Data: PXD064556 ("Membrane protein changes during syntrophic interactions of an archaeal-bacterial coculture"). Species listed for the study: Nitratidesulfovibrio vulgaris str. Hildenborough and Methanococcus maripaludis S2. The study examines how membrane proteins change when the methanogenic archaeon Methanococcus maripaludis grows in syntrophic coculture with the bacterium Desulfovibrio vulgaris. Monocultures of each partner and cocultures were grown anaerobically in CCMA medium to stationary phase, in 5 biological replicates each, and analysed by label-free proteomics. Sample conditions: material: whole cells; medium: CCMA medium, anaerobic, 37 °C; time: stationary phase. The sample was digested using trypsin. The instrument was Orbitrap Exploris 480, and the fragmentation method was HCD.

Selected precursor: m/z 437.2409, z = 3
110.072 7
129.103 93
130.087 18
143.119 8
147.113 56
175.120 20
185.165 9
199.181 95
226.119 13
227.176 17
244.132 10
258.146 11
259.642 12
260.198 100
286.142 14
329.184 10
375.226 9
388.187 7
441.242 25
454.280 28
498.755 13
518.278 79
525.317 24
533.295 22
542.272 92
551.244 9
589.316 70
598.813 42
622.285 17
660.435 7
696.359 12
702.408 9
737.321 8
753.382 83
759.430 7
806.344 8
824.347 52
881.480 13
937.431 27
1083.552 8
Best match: IISDKGYSADIK 99%
Theoretical neutral mass: 1308.6925 Da
Error: +6.4 ppm
Matched intensity: 62%
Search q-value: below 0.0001
Protein match: NADP oxidoreductase, coenzyme F420-dependent (MMP1550, Q6LX04)
Measured neutral mass: 1308.701 Da
Order taken from the database: S8-A9
Fragment annotation:
110.072 7 ?
129.103 93 y1-H2O
130.087 18 y1-NH3
143.119 8 ?
147.113 56 y1
175.120 20 ?
185.165 9 ?
199.181 95 a2
226.119 13 ?
227.176 17 b2
244.132 10 internal DK
258.146 11 y5-H2O++
259.642 12 ?
260.198 100 y2
286.142 14 ?
329.184 10 ?
375.226 9 y3
388.187 7 internal SDKG
441.242 25 y8++
454.280 28 ?
498.755 13 y9++
518.278 79 ?
525.317 24 ?
533.295 22 y5
542.272 92 y10++
551.244 9 ?
589.316 70 ?
598.813 42 y11++
622.285 17 ?
660.435 7 ?
696.359 12 y6
702.408 9 ?
737.321 8 ?
753.382 83 y7
759.430 7 ?
806.344 8 ?
824.347 52 ?
881.480 13 y8
937.431 27 ?
1083.552 8 ?